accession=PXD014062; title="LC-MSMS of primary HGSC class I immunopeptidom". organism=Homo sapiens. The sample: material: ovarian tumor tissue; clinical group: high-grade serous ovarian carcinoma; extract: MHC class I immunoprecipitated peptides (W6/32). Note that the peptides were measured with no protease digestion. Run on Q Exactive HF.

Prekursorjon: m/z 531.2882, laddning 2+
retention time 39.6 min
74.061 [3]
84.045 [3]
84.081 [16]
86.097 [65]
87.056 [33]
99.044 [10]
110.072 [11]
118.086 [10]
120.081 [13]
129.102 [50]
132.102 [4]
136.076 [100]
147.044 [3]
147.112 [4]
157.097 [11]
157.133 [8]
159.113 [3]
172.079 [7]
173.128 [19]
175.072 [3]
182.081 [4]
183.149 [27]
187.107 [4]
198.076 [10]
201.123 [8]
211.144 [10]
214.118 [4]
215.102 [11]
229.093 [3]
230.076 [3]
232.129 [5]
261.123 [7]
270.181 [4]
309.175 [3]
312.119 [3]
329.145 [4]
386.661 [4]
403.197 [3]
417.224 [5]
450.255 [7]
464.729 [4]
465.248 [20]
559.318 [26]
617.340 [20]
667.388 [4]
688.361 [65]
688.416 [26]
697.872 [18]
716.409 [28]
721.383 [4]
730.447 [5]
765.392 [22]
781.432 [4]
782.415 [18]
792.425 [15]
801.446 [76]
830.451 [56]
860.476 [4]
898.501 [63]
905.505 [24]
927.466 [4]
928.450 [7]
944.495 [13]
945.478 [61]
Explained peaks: immonium L/I at 86.097, immonium N at 87.056, y1+ at 118.086, immonium Y at 136.076, internal-SV-CO at 159.113, internal-IS-CO at 173.128, internal-SV at 187.107, internal-IS at 201.123, y2-H2O+ at 214.118, y2-NH3+ at 215.102, internal-NN at 229.093, y2+ at 232.129, b2+ at 261.123, b5++ at 309.175, y3-NH3+ at 329.145, b3+ at 417.224, b5+ at 617.340, internal-PRISVN at 667.388, a6+ at 688.416, b6+ at 716.409, b7+ at 830.451, b8-NH3+ at 927.466, b8+ at 944.495
Top candidate: YPRISVNNV
Confidence: 99%
Modifications: none | Matched intensity: 40% | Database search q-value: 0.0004 | Source protein: Cathepsin D (CTSD, P07339) | Residues: 203-211 | Order taken from the database: Y1-P2, I4-S5